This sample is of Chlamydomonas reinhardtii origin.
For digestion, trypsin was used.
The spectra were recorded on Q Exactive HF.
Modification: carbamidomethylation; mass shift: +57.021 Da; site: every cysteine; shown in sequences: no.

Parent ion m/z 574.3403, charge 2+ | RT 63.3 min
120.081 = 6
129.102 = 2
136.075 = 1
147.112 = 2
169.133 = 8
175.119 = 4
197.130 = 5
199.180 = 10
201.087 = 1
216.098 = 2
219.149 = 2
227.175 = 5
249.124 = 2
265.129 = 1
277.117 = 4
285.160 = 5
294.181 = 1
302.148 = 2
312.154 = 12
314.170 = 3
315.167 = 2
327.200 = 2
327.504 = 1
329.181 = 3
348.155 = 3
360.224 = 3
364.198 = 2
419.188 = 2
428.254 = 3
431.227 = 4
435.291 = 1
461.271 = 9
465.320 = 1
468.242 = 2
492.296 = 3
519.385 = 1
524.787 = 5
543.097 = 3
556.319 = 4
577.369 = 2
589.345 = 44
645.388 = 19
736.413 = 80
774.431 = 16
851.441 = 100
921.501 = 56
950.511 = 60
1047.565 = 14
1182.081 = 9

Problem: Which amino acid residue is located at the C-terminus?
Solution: K, lysine.

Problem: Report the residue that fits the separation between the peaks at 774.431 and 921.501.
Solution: The interval measures 147.070 and matches phenylalanine (F), residue mass 147.068.

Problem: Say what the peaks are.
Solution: imm. F (120.081) | y1-18 (129.102) | y1 (147.112) | a2 (199.180) | b2 (227.175) | int(EAL) (314.170) | int(TAAA) (315.167) | int(FEA) (348.155) | y4 (360.224) | y5 (461.271) | b5-18 (556.319) | y7 (645.388) | y8 (774.431) | y9 (921.501)

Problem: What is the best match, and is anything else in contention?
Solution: LLFEALTAAAK
Est. probability: 0.99
Probable co-eluting peptide: VPVDFPGFIR, charge 2, m/z 573.82; its peaks: y1 (175.119) | b2 (197.130) | y5 (589.345) | y6 (736.413) | y7 (851.441) | y8 (950.511) | y9 (1047.565)